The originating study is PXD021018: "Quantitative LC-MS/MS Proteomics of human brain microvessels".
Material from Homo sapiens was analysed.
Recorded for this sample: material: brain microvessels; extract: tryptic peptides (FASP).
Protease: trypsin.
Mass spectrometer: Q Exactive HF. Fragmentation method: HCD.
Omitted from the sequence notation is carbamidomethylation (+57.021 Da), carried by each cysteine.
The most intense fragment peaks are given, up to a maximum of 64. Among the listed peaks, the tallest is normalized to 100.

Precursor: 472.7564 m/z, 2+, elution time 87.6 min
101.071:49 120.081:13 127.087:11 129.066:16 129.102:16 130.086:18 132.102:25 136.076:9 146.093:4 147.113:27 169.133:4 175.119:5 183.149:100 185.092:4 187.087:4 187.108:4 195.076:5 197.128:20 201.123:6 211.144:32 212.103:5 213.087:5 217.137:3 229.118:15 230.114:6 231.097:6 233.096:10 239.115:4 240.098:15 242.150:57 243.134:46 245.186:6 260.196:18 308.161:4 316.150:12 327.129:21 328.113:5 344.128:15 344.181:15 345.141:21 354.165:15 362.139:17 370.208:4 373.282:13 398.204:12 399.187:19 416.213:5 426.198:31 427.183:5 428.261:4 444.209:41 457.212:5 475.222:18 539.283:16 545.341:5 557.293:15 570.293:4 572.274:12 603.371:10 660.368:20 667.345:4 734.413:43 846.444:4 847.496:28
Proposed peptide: QTDVLQQL, 99%
Mods: none | Elemental formula: C40H69N11O15 | Mass error: +0.8 ppm | Matched intensity: 37% | Protein's organism: Homo sapiens | Specificity: one end was not made by the enzyme | Residues whose order the peaks leave open: Q1-T2
Identified fragments:
mz,ion
132.10,y1
230.11,b2
345.14,b3
444.21,b4
557.29,b5
242.15,y2-H2O
243.13,y2-NH3
370.21,y3-H2O
212.10,b2-H2O
213.09,b2-NH3
327.13,b3-H2O
328.11,b3-NH3
426.20,b4-H2O
427.18,b4-NH3
539.28,b5-H2O
667.35,b6-H2O
101.07,a1
416.21,a4
316.15,internal-TDV